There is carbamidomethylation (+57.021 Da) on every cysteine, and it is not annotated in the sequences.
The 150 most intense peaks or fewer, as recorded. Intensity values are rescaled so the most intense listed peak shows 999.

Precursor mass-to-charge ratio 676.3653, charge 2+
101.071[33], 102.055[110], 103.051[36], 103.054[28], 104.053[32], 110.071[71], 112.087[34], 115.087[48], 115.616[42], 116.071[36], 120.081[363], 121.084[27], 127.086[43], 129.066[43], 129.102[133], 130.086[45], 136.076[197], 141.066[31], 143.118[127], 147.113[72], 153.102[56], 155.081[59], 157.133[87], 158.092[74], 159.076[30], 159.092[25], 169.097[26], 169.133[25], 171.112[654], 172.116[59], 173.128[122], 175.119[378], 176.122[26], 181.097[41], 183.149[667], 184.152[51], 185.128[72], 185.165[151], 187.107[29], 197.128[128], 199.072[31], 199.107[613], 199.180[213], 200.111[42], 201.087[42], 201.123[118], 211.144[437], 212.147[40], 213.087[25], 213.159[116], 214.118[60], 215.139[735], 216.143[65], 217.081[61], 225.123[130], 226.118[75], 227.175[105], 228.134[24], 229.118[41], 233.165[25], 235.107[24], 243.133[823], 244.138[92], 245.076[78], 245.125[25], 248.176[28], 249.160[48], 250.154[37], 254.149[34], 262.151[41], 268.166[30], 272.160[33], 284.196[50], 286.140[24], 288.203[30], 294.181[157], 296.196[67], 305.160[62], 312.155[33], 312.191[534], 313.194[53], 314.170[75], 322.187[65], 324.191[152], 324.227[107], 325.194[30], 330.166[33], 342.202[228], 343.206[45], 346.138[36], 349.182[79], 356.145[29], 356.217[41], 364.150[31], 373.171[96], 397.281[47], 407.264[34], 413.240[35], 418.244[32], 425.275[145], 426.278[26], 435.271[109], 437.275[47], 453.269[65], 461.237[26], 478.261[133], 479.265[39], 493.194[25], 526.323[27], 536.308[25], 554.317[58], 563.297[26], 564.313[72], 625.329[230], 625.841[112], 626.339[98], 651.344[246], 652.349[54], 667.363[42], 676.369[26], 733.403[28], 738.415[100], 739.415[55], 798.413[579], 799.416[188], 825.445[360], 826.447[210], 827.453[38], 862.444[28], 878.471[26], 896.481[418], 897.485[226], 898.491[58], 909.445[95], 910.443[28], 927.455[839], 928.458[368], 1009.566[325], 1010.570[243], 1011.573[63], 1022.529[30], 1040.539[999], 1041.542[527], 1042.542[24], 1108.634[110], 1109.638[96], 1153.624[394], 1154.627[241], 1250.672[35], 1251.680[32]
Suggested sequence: TPILEFSELFR
Certainty: very strong, 99%
Lower-ranked matches: -
Formula: C64H98N14O18
Monoisotopic mass: 1350.7184 Da
Mass error: -1.7 ppm
Backbone bonds with an ion: 10 of 10
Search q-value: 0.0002
From protein: Histidine--tRNA ligase (hisS, B5Y8L3)
Residues: 40-50
Order taken from the database: none
Interpreted peaks: [(1040.539, "y8"), (927.455, "y7"), (243.133, "int(LE)"), (215.139, "int(LE-CO)"), (183.149, "int(PI-CO)"), (171.112, "a2"), (199.107, "b2"), (798.413, "y6"), (312.191, "b3"), (1041.542, "y8 13C"), (211.144, "int(PI)"), (1153.624, "y9"), (175.119, "y1"), (928.458, "y7 13C"), (120.081, "F immonium"), (651.344, "y5"), (1154.627, "y9 13C"), (199.180, "int(IL-CO)"), (799.416, "y6 13C"), (294.181, "b3-H2O"), (425.275, "b4"), (225.123, "int(LE-H2O)"), (625.841, "y10++"), (102.055, "E immonium"), (435.271, "y3"), (324.227, "int(PIL)"), (227.175, "int(IL)"), (626.339, "y10++ 13C"), (909.445, "y7-H2O"), (244.138, "int(LE) 13C"), (158.092, "y1-NH3"), (564.313, "y4"), (453.269, "int(PILE)"), (216.143, "int(LE-CO) 13C"), (322.187, "y2"), (305.160, "y2-NH3"), (217.081, "int(SE)"), (172.116, "a2 13C"), (554.317, "b5"), (652.349, "y5 13C"), (313.194, "b3 13C"), (184.152, "int(PI-CO) 13C"), (284.196, "a3"), (397.281, "a4"), (667.363, "precursor-H2O++"), (200.111, "b2 13C"), (181.097, "b2-H2O"), (356.217, "int(ILE)"), (212.147, "int(PI) 13C"), (346.138, "int(EFS-H2O)"), (1250.672, "y10"), (407.264, "b4-H2O"), (112.087, "R-NH3 immonium"), (330.166, "int(SEL)"), (312.155, "int(SEL-H2O)"), (418.244, "y3-NH3"), (1251.680, "y10 13C"), (364.150, "int(EFS)"), (199.072, "int(SE-H2O)"), (1022.529, "y8-H2O"), (910.443, "y7-H2O 13C"), (526.323, "a5"), (121.084, "F immonium 13C"), (426.278, "b4 13C"), (676.369, "precursor++"), (176.122, "y1 13C"), (536.308, "b5-H2O"), (493.194, "int(EFSE)"), (235.107, "int(FS)"), (1042.542, "y8 13C2")]

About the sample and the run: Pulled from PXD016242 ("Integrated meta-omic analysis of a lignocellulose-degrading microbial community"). Proteins were proteolysed with trypsin. Instrument = Q Exactive; fragmentation = HCD.